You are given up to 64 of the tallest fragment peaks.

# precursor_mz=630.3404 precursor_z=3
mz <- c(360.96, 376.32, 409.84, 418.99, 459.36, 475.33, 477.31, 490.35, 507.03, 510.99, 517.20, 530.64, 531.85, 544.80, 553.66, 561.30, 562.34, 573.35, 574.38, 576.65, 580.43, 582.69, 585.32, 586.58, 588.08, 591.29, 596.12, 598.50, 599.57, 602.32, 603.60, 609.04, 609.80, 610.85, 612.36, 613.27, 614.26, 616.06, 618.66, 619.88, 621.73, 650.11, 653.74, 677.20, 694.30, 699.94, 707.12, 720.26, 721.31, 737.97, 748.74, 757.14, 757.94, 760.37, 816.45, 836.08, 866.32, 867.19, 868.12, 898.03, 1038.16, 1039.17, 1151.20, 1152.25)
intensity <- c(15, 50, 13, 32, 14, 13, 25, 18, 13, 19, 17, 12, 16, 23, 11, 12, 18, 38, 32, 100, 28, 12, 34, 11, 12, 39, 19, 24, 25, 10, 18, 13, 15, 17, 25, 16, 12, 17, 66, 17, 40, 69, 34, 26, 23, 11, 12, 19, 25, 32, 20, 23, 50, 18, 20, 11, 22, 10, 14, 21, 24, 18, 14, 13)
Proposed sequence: [TMT6plex]-QYESVSDLFNTK[TMT6plex]
Confidence: 0.99
Modified residues: a TMT 6/10/11-plex tag on the N-terminus and a TMT 6/10/11-plex tag on K12 | Calculated monoisotopic mass: 1887.9984 Da | Intensity explained: 22% | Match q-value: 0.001 | Protein: Nesprin-2 (SYNE2, Q8WXH0) | Organism: Homo sapiens | Measured neutral mass: 1887.999 Da | Order not shown by the fragments: Q1-F9
Peak assignments: 376.32 y1, 477.31 y2, 591.29 y3, 721.31 y4-NH3, 576.65 y8²⁺ or b8²⁺, 650.11 b3 or b9²⁺, 720.26 b4-NH3 or y4-H2O

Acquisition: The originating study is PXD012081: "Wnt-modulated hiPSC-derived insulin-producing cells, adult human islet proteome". Sample: Homo sapiens. The study tests whether modulating Wnt signalling (WNT3A, WNT4, WNT5A, WNT5B, WNT5A plus WNT5B, or the tankyrase inhibitor G007-LK) helps hiPSC-derived stage 7 insulin-producing cells mature toward adult human islets. Cells from three hiPSC lines at stages S6, S7 day 7, S7 day 14 and Wnt-modulated S7 cells, together with pooled adult human islets, were compared by TMT 11-plex global proteomics. Each LC-MS run is one basic-pH fraction of a multiplexed pool, so each run holds all conditions. Sample conditions: run type: fraction series; material: hiPSC-derived pancreatic endocrine cells and adult pancreatic islets (mixed in TMT pool); extract: basic pH reversed-phase peptide fraction. Enzymatic digestion was performed using trypsin. Tandem mass spectra were obtained on Orbitrap Fusion by means of CID fragmentation. MS2 resolution: low (0.5 m/z tolerance).